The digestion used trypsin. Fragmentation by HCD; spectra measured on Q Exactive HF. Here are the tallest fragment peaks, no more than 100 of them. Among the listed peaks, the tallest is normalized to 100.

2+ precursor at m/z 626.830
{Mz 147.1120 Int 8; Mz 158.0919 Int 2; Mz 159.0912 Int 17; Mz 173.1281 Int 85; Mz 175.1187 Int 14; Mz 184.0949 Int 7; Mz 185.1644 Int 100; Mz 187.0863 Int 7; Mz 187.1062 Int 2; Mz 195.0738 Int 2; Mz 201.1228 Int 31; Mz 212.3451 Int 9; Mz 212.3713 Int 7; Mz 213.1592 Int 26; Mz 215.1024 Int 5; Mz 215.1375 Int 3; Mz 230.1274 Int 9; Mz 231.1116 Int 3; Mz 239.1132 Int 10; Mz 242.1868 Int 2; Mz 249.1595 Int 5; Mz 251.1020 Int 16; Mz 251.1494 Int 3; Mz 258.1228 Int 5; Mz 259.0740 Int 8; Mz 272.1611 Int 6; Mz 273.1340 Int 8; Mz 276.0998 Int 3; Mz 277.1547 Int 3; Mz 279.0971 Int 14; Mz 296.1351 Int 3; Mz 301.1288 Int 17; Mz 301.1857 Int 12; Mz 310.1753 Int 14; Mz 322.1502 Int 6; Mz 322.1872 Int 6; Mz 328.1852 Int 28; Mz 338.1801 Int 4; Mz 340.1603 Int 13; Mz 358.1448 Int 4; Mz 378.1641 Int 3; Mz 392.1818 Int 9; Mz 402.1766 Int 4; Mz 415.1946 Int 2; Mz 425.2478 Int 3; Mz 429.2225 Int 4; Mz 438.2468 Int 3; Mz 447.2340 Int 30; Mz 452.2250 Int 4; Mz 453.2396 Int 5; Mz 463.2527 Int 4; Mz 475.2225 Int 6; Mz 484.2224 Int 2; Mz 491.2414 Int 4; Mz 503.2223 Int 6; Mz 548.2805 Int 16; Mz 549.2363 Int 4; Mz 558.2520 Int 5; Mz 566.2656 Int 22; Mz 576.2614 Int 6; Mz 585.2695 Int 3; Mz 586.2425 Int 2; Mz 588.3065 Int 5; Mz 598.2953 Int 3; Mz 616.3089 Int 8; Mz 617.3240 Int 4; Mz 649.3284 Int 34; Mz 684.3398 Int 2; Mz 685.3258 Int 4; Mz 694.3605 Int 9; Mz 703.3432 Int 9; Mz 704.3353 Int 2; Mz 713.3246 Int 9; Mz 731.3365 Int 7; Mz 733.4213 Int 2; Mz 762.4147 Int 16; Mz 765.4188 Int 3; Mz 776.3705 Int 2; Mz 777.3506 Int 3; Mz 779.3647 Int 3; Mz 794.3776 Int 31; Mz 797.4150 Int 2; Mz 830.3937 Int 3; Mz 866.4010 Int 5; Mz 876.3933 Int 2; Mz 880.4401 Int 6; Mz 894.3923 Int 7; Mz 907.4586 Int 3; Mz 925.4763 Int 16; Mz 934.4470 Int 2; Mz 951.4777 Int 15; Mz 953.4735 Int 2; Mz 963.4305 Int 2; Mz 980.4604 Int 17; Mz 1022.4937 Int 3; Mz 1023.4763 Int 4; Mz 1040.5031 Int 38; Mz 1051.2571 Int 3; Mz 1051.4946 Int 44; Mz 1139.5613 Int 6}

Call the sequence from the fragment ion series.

With m/z 626.830 and charge 2+, the precursor has a neutral mass of 1251.645 Da.

The y ions, taken from the C-terminus, build up from water plus a proton (19.018):
y1 147.1120: +128.0942 = K
y2 310.1753: +163.0633 = Y
y3 447.2340: +137.0587 = H
y4 548.2805: +101.0465 = T
y5 649.3284: +101.0479 = T
y6 762.4147: +113.0863 = L/I
y7 925.4763: +163.0616 = Y
y8 1040.5031: +115.0268 = D
y9 1139.5613: +99.0582 = V
From the last y ion to the intact peptide (MH+): 113.09 = L/I

Starting from a proton (1.007), the b series reads from the N-terminus:
b2 213.1592: +212.1519 = a gap (could be L/I + V, in either order)
b3 328.1852: +115.0260 = D

So the match is LVDYITTHYK, and its mass works out to 1251.650 Da. The masses do not tell L from I, so that choice is not read from the ladders.

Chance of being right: 99%
What each peak is: 147.1120: y1+, 310.1753: y2+, 447.2340: y3+, 548.2805: y4+, 649.3284: y5+, 762.4147: y6+, 925.4763: y7+, 1040.5031: y8+, 1139.5613: y9+, 213.1592: b2+, 328.1852: b3+, 429.2225: y3-H2O+, 907.4586: y7-H2O+, 1022.4937: y8-H2O+, 1023.4763: y8-NH3+, 185.1644: a2+, 322.1502: int TTH-H2O, 340.1603: int TTH, 378.1641: int VDY, 392.1818: int DYI, 402.1766: int THY, 503.2223: int TTHY